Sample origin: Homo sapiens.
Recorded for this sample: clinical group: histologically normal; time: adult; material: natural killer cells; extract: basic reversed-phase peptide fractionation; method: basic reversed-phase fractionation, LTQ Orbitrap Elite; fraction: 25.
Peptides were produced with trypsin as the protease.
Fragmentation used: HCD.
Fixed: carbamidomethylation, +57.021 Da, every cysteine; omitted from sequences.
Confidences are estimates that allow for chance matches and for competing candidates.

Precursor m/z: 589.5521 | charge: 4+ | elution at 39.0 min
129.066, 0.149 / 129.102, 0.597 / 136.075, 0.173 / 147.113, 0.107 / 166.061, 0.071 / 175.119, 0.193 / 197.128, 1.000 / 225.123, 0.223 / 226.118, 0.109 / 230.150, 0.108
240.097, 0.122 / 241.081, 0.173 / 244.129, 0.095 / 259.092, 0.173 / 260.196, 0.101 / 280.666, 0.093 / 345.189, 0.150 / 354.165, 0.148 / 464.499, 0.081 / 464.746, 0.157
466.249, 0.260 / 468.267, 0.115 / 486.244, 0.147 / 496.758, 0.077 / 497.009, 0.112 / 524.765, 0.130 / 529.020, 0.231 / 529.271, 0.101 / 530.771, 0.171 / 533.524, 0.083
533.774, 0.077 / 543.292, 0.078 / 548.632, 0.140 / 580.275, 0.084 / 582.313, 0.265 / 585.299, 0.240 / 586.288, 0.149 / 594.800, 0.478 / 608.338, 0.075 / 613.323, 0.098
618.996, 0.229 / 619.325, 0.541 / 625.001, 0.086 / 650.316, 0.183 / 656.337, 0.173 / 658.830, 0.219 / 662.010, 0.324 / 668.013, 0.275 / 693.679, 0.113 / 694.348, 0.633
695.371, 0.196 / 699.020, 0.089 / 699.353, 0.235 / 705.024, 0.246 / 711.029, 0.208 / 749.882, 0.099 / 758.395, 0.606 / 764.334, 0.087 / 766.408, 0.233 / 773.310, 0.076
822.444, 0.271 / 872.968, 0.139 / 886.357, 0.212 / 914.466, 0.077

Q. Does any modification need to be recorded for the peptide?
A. Yes. Present: cyclisation to pyroglutamate on the N-terminus.

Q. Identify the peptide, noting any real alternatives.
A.
- (pyro)-QIEEQTKKAQQELEEQTRR: 99%

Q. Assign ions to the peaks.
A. 175.119: y1, 197.128: a2, 225.123: b2, 230.150: int(TK), 241.081: int(EE-H2O), 259.092: int(EE), 280.666: y4++, 345.189: y5++, 354.165: b3, 466.249: y7++, 530.771: y8++, 533.524: y17++++, 533.774: y17++++ isotope, 548.632: y13+++, 582.313: y14+++, 585.299: precursor-NH3++++, 586.288: y9-NH3++, 594.800: y9++, 625.001: y15+++, 650.316: y10-NH3++, 658.830: y10++, 668.013: y16+++, 694.348: y11++, 711.029: y17+++, 749.882: y12-NH3++, 758.395: y12++, 822.444: y13++, 872.968: y14++, 914.466: y7-NH3